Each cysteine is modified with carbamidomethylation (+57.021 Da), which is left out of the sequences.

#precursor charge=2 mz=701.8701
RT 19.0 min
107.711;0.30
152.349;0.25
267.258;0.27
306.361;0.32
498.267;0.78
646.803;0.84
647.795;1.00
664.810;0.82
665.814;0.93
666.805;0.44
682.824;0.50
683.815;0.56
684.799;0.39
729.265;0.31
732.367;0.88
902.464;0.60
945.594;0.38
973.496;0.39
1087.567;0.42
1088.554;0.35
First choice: TTINAGIYAPPER
Conf.: 0.90
Modified residues: none
Chemical formula: C62H99N17O20
Backbone bonds with an ion: 5 of 12
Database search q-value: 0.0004
Residues whose order the peaks leave open: T1-I3, G6-I7, Y8-A9, P10-R13
Peak labels: 732.367 -> y6, 498.267 -> y4, 902.464 -> y8, 1087.567 -> y10, 973.496 -> y9

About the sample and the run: Apoplastic fluid or o-chlorophenol-extracted culture medium proteins (or gel pieces) reduced with TCEP, alkylated, Lys-C/trypsin digested, C18 desalted; flagellin digests extracted without trypsin. Nano-LC C18, Q Exactive DDA, HCD top10. Recorded for this sample: organism: Arabidopsis thaliana; strain: Columbia; material: native 2D gel piece of submerged culture medium; genotype: wild type; medium: B5 liquid medium with 1% sucrose; extract: in-gel Lys-C/trypsin digest. Proteolysis was carried out with trypsin. The fragmentation method was HCD, and the measurements were made on Q Exactive.